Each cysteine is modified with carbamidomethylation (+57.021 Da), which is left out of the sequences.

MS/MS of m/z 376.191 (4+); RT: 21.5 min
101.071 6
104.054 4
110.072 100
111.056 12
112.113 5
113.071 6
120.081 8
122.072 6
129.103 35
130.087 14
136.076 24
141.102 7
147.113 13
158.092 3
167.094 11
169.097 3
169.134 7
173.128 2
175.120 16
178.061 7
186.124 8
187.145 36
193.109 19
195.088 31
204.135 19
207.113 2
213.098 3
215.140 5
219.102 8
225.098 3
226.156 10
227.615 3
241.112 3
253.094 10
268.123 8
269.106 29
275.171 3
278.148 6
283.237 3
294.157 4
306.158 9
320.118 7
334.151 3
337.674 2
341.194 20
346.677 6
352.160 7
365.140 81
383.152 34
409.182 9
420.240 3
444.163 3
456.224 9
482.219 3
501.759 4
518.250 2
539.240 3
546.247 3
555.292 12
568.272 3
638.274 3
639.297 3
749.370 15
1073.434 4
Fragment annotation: 147.113 (y1 +K), 204.135 (y2 +G), 341.194 (y3 +H), 456.224 (y4 +D), 555.292 (y5 +V), 278.148 (y5²⁺), 346.677 (y6²⁺ +H), 749.370 (y7 +G), 269.106 (b2 +HM), 383.152 (b3 +N), 482.219 (b4 +V), 539.240 (b5 +G), 129.103 (y1-H2O), 130.087 (y1-NH3), 186.124 (y2-H2O), 337.674 (y6-H2O²⁺), 501.759 (y10-H2O²⁺), 365.140 (b3-H2O), 241.112 (a2), 167.094 (int GH-CO), 187.145 (int TI-CO), 195.088 (int GH), 215.140 (int TI), 225.098 (int DH-CO), 253.094 (int DH), 294.157 (int GHV), 352.160 (int HVD), 409.182 (int GHVD), 104.054 (immonium M), 110.072 (immonium H)
Candidate peptides:
#1 HMNVGTIGHVDHGK	confident
Mods: none | Matched intensity: 71% | Bonds covered: 11 of 13 | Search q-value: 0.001 | Neutral mass: 1500.735 Da | Termini: one end was not made by the enzyme | Order not fixed by the main ion series: H1-M2, T6-I7

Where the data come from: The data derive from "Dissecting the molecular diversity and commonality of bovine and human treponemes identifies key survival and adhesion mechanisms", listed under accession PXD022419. Sample details: material: cell pellet. The digesting enzyme was trypsin. Note that the instrument was Q Exactive.